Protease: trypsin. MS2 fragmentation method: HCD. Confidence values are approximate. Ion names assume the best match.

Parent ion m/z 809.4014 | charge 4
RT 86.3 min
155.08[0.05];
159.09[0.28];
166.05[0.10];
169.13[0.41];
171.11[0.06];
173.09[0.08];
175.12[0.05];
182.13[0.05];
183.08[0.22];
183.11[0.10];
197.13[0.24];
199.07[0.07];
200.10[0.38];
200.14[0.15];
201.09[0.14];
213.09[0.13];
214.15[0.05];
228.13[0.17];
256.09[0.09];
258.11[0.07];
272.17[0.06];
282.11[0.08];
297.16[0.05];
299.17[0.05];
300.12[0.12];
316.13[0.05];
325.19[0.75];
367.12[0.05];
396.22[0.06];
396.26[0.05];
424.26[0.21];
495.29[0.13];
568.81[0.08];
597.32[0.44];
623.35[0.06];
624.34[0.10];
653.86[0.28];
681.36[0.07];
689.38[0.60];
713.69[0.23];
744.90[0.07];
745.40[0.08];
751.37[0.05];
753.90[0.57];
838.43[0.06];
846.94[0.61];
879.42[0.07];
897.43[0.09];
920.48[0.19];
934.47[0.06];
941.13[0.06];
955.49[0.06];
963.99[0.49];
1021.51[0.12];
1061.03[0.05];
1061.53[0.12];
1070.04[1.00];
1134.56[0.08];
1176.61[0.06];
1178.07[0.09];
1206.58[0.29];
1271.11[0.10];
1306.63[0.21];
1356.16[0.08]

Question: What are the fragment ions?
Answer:
y1	175.12
y2	272.17
y10 2+	568.81
y11 2+	597.32
y12 2+	653.86
y13 2+	689.38
y14 2+	753.90
y15 2+	846.94
y16 2+	920.48
y17 2+	963.99
y18 2+	1021.51
y19 2+	1070.04
y19 3+	713.69
y20 2+	1134.56
y22 2+	1206.58
y23 2+	1271.11
y24 2+	1306.63
y25 2+	1356.16
b2	200.10
b3	297.16
b4	396.22
b6	623.35
b23 2+	1178.07
y8-NH3	934.47
y11-NH3	1176.61
y14-H2O 2+	744.90
y15-NH3 2+	838.43
y17-NH3 2+	955.49
y19-H2O 2+	1061.03
y19-NH3 2+	1061.53
b2-NH3	183.08
internal-AT-H2O	155.08
internal-PV-CO	169.13
internal-VA	171.11
internal-AT	173.09
internal-PV	197.13
internal-KA	200.14
internal-AE	201.09
internal-PD	213.09
internal-VQ	228.13
internal-AEG	258.11
internal-PDS-H2O	282.11
internal-QVA	299.17
internal-PDS	300.12
internal-WE	316.13
internal-QPV	325.19
internal-PVQV	424.26
internal-PVQVA	495.29
internal-PVQVAE	624.34
Imm-W	159.09
y14-H2O 2+ isotope	745.40

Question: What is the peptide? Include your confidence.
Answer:
  AQPVQVAEGSEPDSFWEALGGKATYRTSPR (99%)

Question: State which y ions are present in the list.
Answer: y1, y2, y10, y11, y12, y13, y14, y15, y16, y17, y18, y19, y20, y22, y23, y24 and y25.

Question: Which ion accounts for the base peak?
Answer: The identity of the m/z 1070.04 peak is y19 2+: the last 19 residues (PDSFWEALGGKATYRTSPR), charge 2+.

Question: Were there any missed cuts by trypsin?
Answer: 2 missed: after K22 and R26.